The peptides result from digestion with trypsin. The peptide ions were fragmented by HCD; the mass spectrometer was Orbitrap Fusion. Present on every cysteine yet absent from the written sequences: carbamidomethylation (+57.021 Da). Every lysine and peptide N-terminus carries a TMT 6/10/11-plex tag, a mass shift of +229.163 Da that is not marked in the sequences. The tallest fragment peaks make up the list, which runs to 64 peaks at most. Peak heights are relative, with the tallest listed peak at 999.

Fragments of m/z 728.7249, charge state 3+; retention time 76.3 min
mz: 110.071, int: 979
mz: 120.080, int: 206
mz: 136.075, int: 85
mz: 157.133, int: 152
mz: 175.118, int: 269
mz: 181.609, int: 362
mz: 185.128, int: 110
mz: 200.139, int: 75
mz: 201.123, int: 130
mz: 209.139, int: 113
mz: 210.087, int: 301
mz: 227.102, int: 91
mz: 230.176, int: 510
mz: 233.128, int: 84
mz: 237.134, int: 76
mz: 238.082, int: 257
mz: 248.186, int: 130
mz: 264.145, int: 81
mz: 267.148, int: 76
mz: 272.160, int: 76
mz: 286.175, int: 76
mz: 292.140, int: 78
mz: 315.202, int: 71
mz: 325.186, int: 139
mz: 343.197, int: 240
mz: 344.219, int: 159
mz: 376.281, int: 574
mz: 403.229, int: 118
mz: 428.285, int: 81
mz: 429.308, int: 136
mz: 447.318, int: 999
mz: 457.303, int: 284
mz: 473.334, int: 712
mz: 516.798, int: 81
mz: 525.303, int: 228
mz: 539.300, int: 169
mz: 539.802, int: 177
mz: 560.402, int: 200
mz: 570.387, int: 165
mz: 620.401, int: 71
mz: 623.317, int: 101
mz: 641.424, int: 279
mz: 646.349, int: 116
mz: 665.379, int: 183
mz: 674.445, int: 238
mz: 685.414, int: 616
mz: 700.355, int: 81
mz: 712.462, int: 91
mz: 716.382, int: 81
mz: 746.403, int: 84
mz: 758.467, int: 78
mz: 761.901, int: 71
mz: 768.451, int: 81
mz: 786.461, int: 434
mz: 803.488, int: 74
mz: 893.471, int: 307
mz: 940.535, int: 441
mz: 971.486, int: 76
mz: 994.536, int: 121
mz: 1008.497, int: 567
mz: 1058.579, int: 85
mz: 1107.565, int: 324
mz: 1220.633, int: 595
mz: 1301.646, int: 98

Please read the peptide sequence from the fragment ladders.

For the precursor at m/z 728.7249 in charge state 3+, the neutral mass is 2183.153 Da.

y ladder (C-terminus first), start = water + proton (19.018):
y1 175.118: +156.100 = R
y3 403.229: +228.111 = a gap that may be D + L/I, or E + V, or M + P (this step gives no order)
y? 746.403: +343.174 = an unread stretch
y? 893.471: +147.068 = F
y? 1008.497: +115.026 = D
y? 1107.565: +99.068 = V
y? 1301.646: +194.081 = a gap that may be G + H (this step gives no order)
Remainder from the last y ion to MH+: 882.51 = an unread stretch

We read the b series from the N-terminus, starting from a proton (1.007):
b1 344.219: +343.212 = N with the terminal +229.16
b2 457.303: +113.084 = L/I
b3 570.387: +113.084 = L/I
b4 685.414: +115.027 = D
b5 786.461: +101.047 = T
b7 940.535: +154.074 = a gap that may be G + P (this step gives no order)

Joining the ladders at b 786.461 and y 1301.646: 97.06 = P
Joining the ladders at b 940.535 and y 1301.646: 57.01 = G
Joining the ladders at b 940.535 and y 1107.565: 137.07 = H

Partial sequence: NLLDTPGHVDF(343.174 Da)(228.111 Da)R. I and L are not distinguished.

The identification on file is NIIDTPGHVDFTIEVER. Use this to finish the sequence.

Gap 343.174 -> TIE (343.174)
Gap 228.111 -> VE (228.111)
Its calculated mass is 2183.143 Da, and the precursor gives 2183.153.

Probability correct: 99%
Annotation: 110.07: immonium H, 685.41: b(4), 1008.50: y(8), 940.54: b(7), 786.46: b(5), 1107.57: y(9), 893.47: y(7), 457.30: b(2), 175.12: y(1), 120.08: immonium F, 539.80: b(8) 2+ iso1, 539.30: b(8) 2+, 570.39: b(3), 344.22: b(1), 429.31: a(2), 403.23: y(3), 646.35: b(10) 2+, 1301.65: y(11), 746.40: y(6), 768.45: b(5)-H2O, 292.14: internal PGH, 758.47: a(5), 761.90: b(12)-NH3 2+